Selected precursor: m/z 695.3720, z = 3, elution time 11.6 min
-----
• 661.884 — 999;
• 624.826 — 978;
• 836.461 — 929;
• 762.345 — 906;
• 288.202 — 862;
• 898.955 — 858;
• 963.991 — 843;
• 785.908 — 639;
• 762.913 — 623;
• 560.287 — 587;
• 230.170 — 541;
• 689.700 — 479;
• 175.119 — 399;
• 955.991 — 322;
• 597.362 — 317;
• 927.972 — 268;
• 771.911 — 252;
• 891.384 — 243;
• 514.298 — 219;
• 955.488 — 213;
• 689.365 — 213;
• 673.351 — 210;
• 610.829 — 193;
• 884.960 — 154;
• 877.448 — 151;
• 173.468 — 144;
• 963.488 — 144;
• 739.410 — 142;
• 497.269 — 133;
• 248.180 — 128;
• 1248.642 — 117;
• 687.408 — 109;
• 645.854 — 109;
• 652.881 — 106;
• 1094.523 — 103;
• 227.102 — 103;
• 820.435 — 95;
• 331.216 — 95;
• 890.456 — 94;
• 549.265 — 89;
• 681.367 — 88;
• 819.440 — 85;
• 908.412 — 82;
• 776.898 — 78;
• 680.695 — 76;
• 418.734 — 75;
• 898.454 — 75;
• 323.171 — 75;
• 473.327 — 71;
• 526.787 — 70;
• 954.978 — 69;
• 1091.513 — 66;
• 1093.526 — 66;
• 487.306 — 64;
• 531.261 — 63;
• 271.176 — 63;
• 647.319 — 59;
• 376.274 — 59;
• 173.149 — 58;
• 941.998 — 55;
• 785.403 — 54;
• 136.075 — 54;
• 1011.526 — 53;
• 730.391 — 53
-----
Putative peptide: [TMT6plex]-TNDSDEK[TMT6plex]PPQPEIR (very high, 99%)
Chemical formula: C83[13C]8H148N22[15N]2O31
Calculated mass: 2083.0951 Da
Error: -0.5 ppm
Share of listed intensity explained: 76%
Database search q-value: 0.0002
Protein: Oxidation resistance protein 1 (CTHT_0048460, G0SB07)
Residues: 221-234
Protein's organism: Chaetomium thermophilum
Precursor neutral mass: 2083.094 Da
Residues the ladder does not order: N2-D3, P9-Q10, P11-E12
Matched peaks:
m/z 661.884: y9++
m/z 624.826: b7++
m/z 836.461: y7
m/z 762.345: b5
m/z 288.202: y2
m/z 898.955: b12++
m/z 785.908: b10++
m/z 762.913: y11++
m/z 560.287: b3
m/z 230.170: whole tag
m/z 689.700: precursor-NH3+++
m/z 175.119: y1
m/z 955.991: b13++ M+1
m/z 597.362: y8++
m/z 891.384: b6
m/z 514.298: y4
m/z 955.488: b13++
m/z 689.365: precursor-H2O+++
m/z 673.351: b8++
m/z 877.448: y13++
m/z 739.410: y6
m/z 497.269: y4-NH3
m/z 1248.642: b7
m/z 652.881: y9-H2O++
m/z 227.102: int PE
m/z 331.216: b1
m/z 549.265: int PPQPE
m/z 819.440: y7-NH3
m/z 776.898: b10-H2O++
m/z 418.734: y7++
m/z 323.171: int PPQ
m/z 487.306: int EK[TMT6plex]
m/z 271.176: y2-NH3
m/z 647.319: b4

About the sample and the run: Origin (species): Thermochaetoides thermophila. Sample conditions: strain: CGMCC 3.17990; material: mycelium; medium: CCM medium; time: 3 days growth; temperature: 30, 50 and 55 °C mixed in one TMT set; fraction: 3. Protease used: trypsin. Mass spectrometer Q Exactive Plus, fragmentation HCD.